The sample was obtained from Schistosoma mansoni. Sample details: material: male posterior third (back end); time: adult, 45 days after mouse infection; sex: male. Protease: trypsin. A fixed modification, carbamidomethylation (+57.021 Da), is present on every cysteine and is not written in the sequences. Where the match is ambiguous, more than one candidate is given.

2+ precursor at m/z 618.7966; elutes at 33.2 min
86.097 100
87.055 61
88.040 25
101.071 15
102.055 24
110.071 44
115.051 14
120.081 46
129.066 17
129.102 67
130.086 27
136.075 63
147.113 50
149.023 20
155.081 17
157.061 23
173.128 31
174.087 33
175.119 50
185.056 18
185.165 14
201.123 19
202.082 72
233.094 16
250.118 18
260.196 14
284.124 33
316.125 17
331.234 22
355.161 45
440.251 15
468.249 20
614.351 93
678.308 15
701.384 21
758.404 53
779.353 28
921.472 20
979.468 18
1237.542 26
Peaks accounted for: 147.113 is y_1+, 260.196 is y_2+, 331.234 is y_3+, 614.351 is y_6+, 701.384 is y_7+, 758.404 is y_8+, 921.472 is y_9+, 202.082 is b_2+, 316.125 is b_3+, 129.102 is y_1-H2O+, 130.086 is y_1-NH3+, 185.056 is b_2-NH3+, 87.055 is a_1+, 174.087 is a_2+, 155.081 is int PG, 284.124 is int PGE, 355.161 is int PGEA, 86.097 is imm. L/I, 102.055 is imm. E, 136.075 is imm. Y
Matches:
* NSNYGSPGEALK [99%]
PTMs: none; Formula: C52H81N15O20; Calculated monoisotopic mass: 1235.5782 Da; Precursor mass error: +0.3 ppm; Matched intensity: 64%; Cleavages seen: 8 of 11; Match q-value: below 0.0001; Neutral mass: 1235.579 Da; Residues whose order the peaks leave open: N1-S2, P7-E9